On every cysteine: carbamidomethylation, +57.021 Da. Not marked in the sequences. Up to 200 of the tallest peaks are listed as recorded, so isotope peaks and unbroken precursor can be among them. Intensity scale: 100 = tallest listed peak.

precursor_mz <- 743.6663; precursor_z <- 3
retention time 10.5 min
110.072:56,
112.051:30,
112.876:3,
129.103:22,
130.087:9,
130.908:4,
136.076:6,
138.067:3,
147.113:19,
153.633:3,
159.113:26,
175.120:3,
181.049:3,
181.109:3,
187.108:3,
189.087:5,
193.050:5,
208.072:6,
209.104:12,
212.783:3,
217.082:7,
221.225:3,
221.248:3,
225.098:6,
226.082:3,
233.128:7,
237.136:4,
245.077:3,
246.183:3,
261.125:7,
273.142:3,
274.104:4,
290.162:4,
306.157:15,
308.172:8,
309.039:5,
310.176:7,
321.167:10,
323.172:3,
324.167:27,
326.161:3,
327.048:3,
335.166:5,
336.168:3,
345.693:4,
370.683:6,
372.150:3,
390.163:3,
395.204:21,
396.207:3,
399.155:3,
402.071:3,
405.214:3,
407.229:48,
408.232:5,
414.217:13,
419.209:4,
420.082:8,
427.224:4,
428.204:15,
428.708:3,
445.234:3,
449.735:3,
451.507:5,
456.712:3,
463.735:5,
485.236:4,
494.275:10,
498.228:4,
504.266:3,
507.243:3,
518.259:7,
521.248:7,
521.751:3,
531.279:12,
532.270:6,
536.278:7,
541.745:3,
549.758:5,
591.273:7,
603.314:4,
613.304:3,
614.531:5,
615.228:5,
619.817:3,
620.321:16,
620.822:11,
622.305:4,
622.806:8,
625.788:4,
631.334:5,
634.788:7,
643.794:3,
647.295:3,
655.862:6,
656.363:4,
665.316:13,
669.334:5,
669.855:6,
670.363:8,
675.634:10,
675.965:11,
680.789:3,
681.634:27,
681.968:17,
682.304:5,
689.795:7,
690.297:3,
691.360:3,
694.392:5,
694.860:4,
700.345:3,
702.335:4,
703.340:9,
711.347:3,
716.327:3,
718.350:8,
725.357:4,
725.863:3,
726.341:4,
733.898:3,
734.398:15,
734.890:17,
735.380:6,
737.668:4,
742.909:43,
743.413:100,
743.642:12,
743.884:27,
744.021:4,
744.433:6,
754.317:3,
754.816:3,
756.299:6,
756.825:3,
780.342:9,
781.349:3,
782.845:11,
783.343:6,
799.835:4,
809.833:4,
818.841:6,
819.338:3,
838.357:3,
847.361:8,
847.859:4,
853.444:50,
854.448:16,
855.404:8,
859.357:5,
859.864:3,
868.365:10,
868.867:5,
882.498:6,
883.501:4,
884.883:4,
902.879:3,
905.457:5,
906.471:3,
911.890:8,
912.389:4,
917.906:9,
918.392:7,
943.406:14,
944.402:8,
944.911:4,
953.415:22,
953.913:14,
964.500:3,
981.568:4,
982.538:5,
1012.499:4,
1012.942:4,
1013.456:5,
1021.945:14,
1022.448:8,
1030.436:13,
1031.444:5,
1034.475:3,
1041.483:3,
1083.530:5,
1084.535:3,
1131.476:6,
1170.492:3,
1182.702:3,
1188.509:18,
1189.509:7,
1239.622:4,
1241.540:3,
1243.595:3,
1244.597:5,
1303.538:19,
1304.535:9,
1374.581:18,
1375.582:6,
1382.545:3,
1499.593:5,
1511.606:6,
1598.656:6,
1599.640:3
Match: SVHAVHSHADGTSYDEEPYK 99%
PTMs: none
Chemical formula: C96H137N27O35
Backbone bonds with an ion: 17 of 19
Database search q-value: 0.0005
From protein: Dolichyl-diphosphooligosaccharide--protein glycosyltransferase subunit WBP1 (WBP1, P33767)
Observed mass: 2227.977 Da
What each peak is: immonium H 110.072, y1-H2O 129.103, y1-NH3 130.087, immonium Y 136.076, y1 147.113, a2 159.113, internal HA-CO 181.109, b2 187.108, internal TS 189.087, internal HA 209.104, internal HS 225.098, internal PY-CO 233.128, internal VH 237.136, internal DE 245.077, internal PY 261.125, b3-H2O 306.157, internal VHA 308.172, y2 310.176, b3 324.167, internal EPY 390.163, b4 395.204, b4 13C 396.207, y3 407.229, y3 13C 408.232, b8-H2O++ 419.209, internal HAVH 445.234, b9++ 463.735, b5 494.275, y4-H2O 518.259, b10++ 521.248, b10++ 13C 521.751, y4 536.278, b11++ 549.758, b12-H2O++ 591.273, b6 631.334, b13-H2O++ 634.788, b13++ 643.794, y5 665.316, y18+++ 681.634, y18+++ 13C 681.968, y18+++ 13C2 682.304, b7-H2O 700.345, b14-H2O++ 716.327, parent-H2O+++ 737.668, y6 780.342, y6 13C 781.349, b15++ 782.845, b15++ 13C 783.343, y14++ 799.835, b16-H2O++ 838.357, b16++ 847.361, b16++ 13C 847.859, y15-H2O++ 859.357, y15-H2O++ 13C 859.864, y15++ 868.365, y15++ 13C 868.867, b17-H2O++ 902.879, b17++ 911.890, b17++ 13C 912.389, y16++ 917.906, y7 943.406, y7 13C 944.402, y17++ 953.415, y17++ 13C 953.913, y18-H2O++ 1012.942, y18++ 1021.945, y18++ 13C 1022.448, y8 1030.436, y8 13C 1031.444, b10 1041.483, y9 1131.476, y10-H2O 1170.492, y10 1188.509, y10 13C 1189.509, y11 1303.538, y11 13C 1304.535, y12 1374.581, y12 13C 1375.582, y14 1598.656
Further peaks fit a co-eluting peptide: SEGETEPPQPAESK (2+, m/z 743.34): b2 217.082, b3 274.104, y5 531.279, y8 853.444, y10 1083.530

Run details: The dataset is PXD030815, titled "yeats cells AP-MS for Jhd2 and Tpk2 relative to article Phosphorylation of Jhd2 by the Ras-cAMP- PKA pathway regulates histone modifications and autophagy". Source species: Saccharomyces cerevisiae. Yeast grown in YPD to OD600 1.0; bead-beater lysis; anti-FLAG or IgG bead pull-down of tagged bait; on-bead reduction, alkylation, trypsin digestion; C18 desalting; nanoLC (PepMap C18, 70 min gradient) on Q Exactive HF, DDA; Proteome Discoverer search with phosphosites. The digesting enzyme was trypsin. Instrument: Q Exactive HF (fragmentation by HCD).